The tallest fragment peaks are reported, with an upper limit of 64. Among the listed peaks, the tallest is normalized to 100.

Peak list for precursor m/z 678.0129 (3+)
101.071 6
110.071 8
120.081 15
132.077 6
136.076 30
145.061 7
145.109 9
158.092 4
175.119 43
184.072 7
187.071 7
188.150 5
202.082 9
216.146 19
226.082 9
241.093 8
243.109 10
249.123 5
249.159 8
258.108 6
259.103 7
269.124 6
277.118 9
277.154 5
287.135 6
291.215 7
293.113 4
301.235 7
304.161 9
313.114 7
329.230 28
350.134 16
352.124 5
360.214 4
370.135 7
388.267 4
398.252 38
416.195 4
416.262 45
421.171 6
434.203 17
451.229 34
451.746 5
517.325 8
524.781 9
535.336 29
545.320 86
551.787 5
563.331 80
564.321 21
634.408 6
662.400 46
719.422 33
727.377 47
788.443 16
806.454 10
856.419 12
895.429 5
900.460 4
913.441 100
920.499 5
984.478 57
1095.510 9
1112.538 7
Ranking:
#1 (itraq4)-AISFVGSNQAGEYIFER (confident)
Precursor error: -0.7 ppm
Backbone bonds with an ion: 15 of 16
Protein's organism: Mus musculus
Precursor neutral mass: 2031.017 Da
Residues whose order the peaks leave open: Y13-I14
Peaks accounted for: [(175.119, "y1"), (304.161, "y2"), (451.229, "y3"), (727.377, "y5"), (856.419, "y6"), (913.441, "y7"), (984.478, "y8"), (1112.538, "y9"), (216.146, "b1"), (329.230, "b2"), (416.262, "b3"), (563.331, "b4"), (662.400, "b5"), (719.422, "b6"), (806.454, "b7"), (920.499, "b8"), (158.092, "y1-NH3"), (287.135, "y2-NH3"), (434.203, "y3-NH3"), (895.429, "y7-H2O"), (1095.510, "y9-NH3"), (398.252, "b3-H2O"), (545.320, "b4-H2O"), (788.443, "b7-H2O"), (188.150, "a1"), (301.235, "a2"), (388.267, "a3"), (535.336, "a4"), (634.408, "a5"), (145.061, "internal GS"), (184.072, "internal SN-H2O"), (187.071, "internal GE"), (202.082, "internal SN"), (241.093, "internal GSN-H2O"), (243.109, "internal NQ"), (249.123, "internal FE-CO"), (249.159, "internal YI-CO"), (258.108, "internal AGE"), (259.103, "internal GSN"), (277.118, "internal FE"), (277.154, "internal YI"), (293.113, "internal EY"), (350.134, "internal GEY"), (421.171, "internal AGEY"), (101.071, "imm. Q"), (120.081, "imm. F"), (136.076, "imm. Y"), (145.109, "cleaved tag")]

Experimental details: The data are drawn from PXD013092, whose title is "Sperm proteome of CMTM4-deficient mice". Species: Mus musculus. Sample conditions: material: sperm; itraq mix: Cmtm4 knockout and wild type. Digestion protease: trypsin. Instrument: Q Exactive.